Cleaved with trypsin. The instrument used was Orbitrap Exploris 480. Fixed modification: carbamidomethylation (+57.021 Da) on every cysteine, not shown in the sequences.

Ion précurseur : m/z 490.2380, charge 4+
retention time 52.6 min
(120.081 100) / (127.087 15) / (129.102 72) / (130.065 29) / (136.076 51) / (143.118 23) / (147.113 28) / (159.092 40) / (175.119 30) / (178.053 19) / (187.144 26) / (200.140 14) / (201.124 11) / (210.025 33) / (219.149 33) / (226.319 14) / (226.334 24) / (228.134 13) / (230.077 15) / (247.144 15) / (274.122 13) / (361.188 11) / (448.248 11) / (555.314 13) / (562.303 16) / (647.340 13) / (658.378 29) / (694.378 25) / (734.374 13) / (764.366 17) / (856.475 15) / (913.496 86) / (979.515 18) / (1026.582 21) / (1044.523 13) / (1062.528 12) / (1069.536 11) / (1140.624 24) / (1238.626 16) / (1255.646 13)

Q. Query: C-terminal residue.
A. R, that is, arginine.

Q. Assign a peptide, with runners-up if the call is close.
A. ICDQWDNLGSLTHSRR
Match confidence: 99%
Runners-up: none

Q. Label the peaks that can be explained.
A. 159.092 [W immonium]; 175.119 [y1]; 274.122 [b2]; 448.248 [y8-H2O^2+]; 555.314 [y4]; 562.303 [y10-NH3^2+]; 856.475 [y7]; 913.496 [y8]; 1026.582 [y9]; 1140.624 [y10]; 1238.626 [y11-NH3]; 1255.646 [y11]

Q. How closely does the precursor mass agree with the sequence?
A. That is an error of +0.2 ppm, since the calculated m/z is 490.2379.

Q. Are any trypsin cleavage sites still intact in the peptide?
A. Yes: after R15 (1 in all).

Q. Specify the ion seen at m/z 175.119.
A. Peak at m/z 175.119, assigned y1: the last residue (R), charge 1+.

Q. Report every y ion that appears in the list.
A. y1, y4, y7, y8, y9, y10 and y11.